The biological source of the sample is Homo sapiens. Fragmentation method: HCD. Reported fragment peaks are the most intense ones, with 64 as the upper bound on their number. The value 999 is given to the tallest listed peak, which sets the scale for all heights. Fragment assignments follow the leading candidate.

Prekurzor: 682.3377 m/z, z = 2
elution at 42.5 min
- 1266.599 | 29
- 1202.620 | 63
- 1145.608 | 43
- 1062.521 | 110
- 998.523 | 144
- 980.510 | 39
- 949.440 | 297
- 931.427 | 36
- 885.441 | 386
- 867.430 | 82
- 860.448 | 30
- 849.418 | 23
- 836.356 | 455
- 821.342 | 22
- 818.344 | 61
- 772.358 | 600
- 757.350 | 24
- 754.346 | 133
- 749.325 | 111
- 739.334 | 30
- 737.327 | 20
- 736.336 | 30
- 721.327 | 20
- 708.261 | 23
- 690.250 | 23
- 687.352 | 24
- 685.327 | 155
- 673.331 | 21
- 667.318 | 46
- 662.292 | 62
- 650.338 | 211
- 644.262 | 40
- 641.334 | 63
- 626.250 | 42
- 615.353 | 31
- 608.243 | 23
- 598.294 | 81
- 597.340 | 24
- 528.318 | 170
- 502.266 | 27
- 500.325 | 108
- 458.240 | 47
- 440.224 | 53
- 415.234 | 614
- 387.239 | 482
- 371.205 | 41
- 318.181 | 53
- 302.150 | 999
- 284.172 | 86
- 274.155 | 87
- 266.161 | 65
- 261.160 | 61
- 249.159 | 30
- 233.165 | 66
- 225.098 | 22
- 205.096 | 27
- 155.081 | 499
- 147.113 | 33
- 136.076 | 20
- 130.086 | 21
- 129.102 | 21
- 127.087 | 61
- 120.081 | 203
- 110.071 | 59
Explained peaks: {"y1": 147.113, "y2": 284.172, "y3": 371.205, "y4": 458.240, "y6": 662.292, "y7": 749.325, "y8": 836.356, "y9": 949.440, "y10": 1062.521, "b2": 155.081, "b3": 302.150, "b4": 415.234, "b5": 528.318, "b6": 615.353, "y1-18": 129.102, "y1-17": 130.086, "y2-18": 266.161, "y4-18": 440.224, "y6-64": 598.294, "y7-64": 685.327, "y8-64": 772.358, "y8-18": 818.344, "y9-64": 885.441, "y9-18": 931.427, "y10-64": 998.523, "y12-64": 1202.620, "b6-18": 597.340, "a2": 127.087, "a3": 274.155, "a4": 387.239, "a5": 500.325, "precursor-64^2": 650.338, "precursor-18^2": 673.331, "internal GF": 205.096, "internal SH": 225.098, "internal FL-28": 233.165, "internal FL": 261.160, "internal GFL": 318.181, "H immonium": 110.071, "F immonium": 120.081}
Candidate: PGFLISSGM[Oxidation]SSHK
Confidence in the match: 0.99
Chemical formula: C59H94N16O19S; Calculated monoisotopic mass: 1362.6602 Da; Explained intensity: 88%; From protein: Transcription initiation factor TFIID subunit 7-like (TAF7L, Q5H9L4); Position in protein: 298-310; Taxon: Homo sapiens; Order taken from the database: P1-G2, G8-M9